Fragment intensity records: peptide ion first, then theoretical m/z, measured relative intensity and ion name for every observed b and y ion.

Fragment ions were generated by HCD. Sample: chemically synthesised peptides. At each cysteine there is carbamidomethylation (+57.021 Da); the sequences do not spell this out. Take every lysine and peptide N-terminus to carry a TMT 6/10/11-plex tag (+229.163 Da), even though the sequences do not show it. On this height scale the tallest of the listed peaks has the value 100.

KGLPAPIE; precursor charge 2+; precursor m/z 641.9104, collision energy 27
BEGIN PEAKS
• 148.060 = 1 [y1]
• 261.145 = 3 [y2]
• 358.197 = 54 [y3]
• 427.797 = 5 [b4^2]
• 429.234 = 3 [y4]
• 463.315 = 97 [b5^2]
• 511.842 = 21 [b6^2]
• 526.287 = 21 [y5]
• 568.384 = 100 [b7^2]
• 587.428 = 4 [b1]
• 644.450 = 4 [b2]
• 757.534 = 31 [b3]
• 854.586 = 1 [b4]
• 925.624 = 37 [b5]
END PEAKS

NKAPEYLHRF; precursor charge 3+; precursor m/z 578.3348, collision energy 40
BEGIN PEAKS
• 322.187 = 14 [y2]
• 344.213 = 26 [b1]
• 351.239 = 49 [b2^2]
• 386.758 = 43 [b3^2]
• 459.246 = 12 [y3]
• 499.805 = 96 [b5^2]
• 572.330 = 19 [y4]
• 581.337 = 100 [b6^2]
• 637.879 = 60 [b7^2]
• 695.396 = 9 [y9^2]
• 701.471 = 6 [b2]
• 706.409 = 25 [b8^2]
• 735.394 = 32 [y5]
• 772.508 = 5 [b3]
• 864.436 = 7 [y6]
• 961.489 = 38 [y7]
• 1032.526 = 14 [y8]
• 1161.667 = 7 [b6]
• 1274.751 = 7 [b7]
END PEAKS

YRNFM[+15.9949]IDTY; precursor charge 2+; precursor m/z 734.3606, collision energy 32
BEGIN PEAKS
• 182.081 = 38 [y1]
• 283.129 = 42 [y2]
• 393.234 = 8 [b1]
• 405.727 = 21 [b4^2]
• 479.244 = 29 [b5^2]
• 535.786 = 4 [b6^2]
• 549.335 = 12 [b2]
• 593.300 = 100 [b7^2]
• 643.824 = 8 [b8^2]
• 663.378 = 8 [b3]
• 810.446 = 12 [b4]
• 957.481 = 8 [b5]
• 1185.592 = 8 [b7]
END PEAKS